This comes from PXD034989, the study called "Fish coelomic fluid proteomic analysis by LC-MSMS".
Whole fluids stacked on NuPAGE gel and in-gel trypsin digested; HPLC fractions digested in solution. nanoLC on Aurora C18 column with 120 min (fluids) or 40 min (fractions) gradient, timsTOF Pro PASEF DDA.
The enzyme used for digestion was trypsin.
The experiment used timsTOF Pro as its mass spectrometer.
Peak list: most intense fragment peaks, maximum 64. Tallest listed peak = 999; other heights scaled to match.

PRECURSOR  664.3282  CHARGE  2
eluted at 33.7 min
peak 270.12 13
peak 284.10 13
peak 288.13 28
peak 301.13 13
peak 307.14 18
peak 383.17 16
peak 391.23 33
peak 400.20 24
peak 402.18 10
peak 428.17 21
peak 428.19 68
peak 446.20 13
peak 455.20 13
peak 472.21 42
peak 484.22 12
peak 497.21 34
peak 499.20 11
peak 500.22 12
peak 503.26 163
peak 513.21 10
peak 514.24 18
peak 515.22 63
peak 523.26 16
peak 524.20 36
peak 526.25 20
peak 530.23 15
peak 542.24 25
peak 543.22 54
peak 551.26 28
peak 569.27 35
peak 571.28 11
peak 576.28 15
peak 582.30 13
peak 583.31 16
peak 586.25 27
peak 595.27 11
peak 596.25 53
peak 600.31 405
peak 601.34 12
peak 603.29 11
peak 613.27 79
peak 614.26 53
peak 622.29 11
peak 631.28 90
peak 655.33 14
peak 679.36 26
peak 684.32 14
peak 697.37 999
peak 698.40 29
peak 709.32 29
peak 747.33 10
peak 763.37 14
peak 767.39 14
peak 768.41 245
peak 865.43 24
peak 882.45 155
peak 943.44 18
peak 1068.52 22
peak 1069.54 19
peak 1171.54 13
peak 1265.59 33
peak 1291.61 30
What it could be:
1) TGTWNAPPPVC(+57.02)K [confident]
Modified residues: carbamidomethylation on C11
Calculated monoisotopic mass: 1326.6391 Da
Matched intensity: 76%
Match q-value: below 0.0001
Neutral mass: 1326.642 Da
Stretches of unproven order: T1-T3, P9-V10, C11-K12
Peak assignments: [(307.14, "y(2)"), (503.26, "y(4)"), (600.31, "y(5)"), (697.37, "y(6)"), (768.41, "y(7)"), (882.45, "y(8)"), (1068.52, "y(9)"), (446.20, "b(4)"), (631.28, "b(6)"), (865.43, "y(8)-NH3"), (526.25, "y(9)-NH3 2+"), (576.28, "y(10)-H2O 2+"), (428.19, "b(4)-H2O"), (542.24, "b(5)-H2O"), (543.22, "b(5)-NH3"), (613.27, "b(6)-H2O"), (614.26, "b(6)-NH3"), (603.29, "a(6)"), (270.12, "int TW-H2O"), (288.13, "int TW"), (301.13, "int WN"), (391.23, "int PPPV"), (551.26, "int PPPVC(+57.02)")]